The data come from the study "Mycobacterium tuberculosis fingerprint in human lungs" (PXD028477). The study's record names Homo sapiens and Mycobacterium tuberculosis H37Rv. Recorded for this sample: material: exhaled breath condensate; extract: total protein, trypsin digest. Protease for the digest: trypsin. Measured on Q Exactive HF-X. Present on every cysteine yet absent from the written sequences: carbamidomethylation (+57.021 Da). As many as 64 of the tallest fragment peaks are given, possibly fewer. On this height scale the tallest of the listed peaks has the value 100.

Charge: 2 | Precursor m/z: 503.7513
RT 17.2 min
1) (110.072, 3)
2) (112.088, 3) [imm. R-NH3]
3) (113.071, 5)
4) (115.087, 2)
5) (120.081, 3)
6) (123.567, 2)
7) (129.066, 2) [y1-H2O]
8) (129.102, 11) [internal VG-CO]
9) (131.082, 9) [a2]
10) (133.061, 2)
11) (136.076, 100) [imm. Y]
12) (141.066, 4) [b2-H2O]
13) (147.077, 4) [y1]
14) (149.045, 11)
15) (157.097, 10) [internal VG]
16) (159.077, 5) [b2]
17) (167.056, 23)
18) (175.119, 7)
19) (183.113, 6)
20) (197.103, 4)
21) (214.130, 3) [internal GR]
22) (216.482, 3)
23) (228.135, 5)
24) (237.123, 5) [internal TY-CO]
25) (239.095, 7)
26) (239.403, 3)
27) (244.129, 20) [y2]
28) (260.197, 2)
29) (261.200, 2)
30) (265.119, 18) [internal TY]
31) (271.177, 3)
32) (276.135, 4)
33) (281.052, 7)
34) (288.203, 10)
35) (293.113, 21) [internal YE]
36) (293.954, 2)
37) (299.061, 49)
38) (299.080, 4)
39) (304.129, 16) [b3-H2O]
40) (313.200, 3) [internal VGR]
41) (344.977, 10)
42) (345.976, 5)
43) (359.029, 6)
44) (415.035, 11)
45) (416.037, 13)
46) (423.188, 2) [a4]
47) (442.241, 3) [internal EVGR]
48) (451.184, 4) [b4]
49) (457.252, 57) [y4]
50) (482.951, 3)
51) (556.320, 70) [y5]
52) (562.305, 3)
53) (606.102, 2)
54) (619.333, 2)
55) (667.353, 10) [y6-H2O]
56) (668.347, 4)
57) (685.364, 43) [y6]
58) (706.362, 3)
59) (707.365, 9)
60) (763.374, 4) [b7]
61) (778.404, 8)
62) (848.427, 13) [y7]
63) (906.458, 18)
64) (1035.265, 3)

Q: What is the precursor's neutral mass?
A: The calculation (m/z − 1.00728) × 2 returns 1005.488 Da.

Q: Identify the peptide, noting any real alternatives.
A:
1) GTYEVGRPQ (confident)

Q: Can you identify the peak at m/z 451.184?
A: mz=451.184; ion=b4; description=the first 4 residues (GTYE), charge 1+

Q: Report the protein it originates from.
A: Uncharacterized protein Rv2091c (Rv2091c, P9WLJ5, Mycobacterium tuberculosis), residues 236 to 244.

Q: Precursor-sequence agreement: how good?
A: m/z (calc) = 503.7513; error = +0.1 ppm.

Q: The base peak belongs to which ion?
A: The signal at m/z 136.076 is annotated imm. Y: the immonium ion of tyrosine.